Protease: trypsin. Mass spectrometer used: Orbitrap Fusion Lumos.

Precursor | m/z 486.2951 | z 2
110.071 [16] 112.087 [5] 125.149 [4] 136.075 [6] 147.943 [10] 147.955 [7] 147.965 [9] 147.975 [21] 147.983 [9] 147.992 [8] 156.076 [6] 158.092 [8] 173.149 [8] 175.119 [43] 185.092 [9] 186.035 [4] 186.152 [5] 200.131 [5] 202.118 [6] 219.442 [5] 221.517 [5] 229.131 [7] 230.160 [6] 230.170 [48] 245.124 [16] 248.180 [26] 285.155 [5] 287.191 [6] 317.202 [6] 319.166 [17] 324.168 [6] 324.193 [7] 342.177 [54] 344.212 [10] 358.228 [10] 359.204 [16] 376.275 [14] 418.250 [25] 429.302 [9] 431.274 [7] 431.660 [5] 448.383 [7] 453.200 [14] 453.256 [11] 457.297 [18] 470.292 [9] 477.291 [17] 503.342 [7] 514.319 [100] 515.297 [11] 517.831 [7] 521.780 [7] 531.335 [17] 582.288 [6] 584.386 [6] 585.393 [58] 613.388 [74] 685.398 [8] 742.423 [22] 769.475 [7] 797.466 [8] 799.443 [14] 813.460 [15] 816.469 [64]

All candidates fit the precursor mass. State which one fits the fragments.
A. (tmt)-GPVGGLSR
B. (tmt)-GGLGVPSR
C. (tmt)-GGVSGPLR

Option: B; peptide: (tmt)-GGLGVPSR. Matched fragment ions of the b and y series: 4 for A, 10 for B and 5 for C.

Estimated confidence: 95%
Assigned peaks:
- 514.32: b4
- 613.39: b5
- 585.39: a5
- 342.18: y3-NH3
- 230.17: tag ion
- 175.12: y1
- 457.30: b3
- 477.29: precursor-H2O++
- 245.12: y2-NH3
- 359.20: y3
- 515.30: y5
- 344.21: b2
- 429.30: a3
- 685.40: y7
- 797.47: b7
- 158.09: y1-NH3
- 769.48: a7
- 287.19: b1
- 112.09: imm. R-NH3